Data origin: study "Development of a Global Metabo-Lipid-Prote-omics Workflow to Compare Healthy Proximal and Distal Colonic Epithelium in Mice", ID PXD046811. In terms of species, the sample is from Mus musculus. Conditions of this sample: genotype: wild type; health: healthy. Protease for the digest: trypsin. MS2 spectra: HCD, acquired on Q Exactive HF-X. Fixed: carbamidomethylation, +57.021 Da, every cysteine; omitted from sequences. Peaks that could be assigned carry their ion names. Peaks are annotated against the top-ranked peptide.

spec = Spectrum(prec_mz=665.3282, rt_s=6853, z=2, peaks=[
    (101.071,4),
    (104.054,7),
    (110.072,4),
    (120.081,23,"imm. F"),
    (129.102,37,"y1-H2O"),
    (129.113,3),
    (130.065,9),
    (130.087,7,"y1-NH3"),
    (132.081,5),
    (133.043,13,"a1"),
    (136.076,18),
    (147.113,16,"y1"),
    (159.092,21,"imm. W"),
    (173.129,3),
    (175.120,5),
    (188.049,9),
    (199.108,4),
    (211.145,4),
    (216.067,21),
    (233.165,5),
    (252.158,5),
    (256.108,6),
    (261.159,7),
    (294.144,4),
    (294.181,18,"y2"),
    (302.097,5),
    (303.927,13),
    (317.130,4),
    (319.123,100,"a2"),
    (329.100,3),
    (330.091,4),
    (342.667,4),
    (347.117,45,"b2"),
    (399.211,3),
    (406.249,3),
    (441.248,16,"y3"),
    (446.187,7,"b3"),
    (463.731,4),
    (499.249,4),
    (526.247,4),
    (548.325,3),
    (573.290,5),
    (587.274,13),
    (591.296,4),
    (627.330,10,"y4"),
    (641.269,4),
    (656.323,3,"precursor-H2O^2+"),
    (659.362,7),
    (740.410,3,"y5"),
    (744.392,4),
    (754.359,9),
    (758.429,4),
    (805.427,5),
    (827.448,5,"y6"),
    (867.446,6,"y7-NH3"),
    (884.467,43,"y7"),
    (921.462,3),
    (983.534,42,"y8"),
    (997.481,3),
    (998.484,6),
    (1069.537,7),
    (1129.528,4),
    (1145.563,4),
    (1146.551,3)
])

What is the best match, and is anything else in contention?
CWVGSLWFFK 99%

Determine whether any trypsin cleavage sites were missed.
No site was missed.

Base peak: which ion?
m/z 319.123: a2, the first 2 residues (CW), charge 1+, minus CO.

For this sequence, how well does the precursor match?
Compared with the calculated m/z (665.3261), the error amounts to +3.2 ppm.

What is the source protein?
Methylosome protein WDR77 (Wdr77, Q99J09), residues 53 to 62.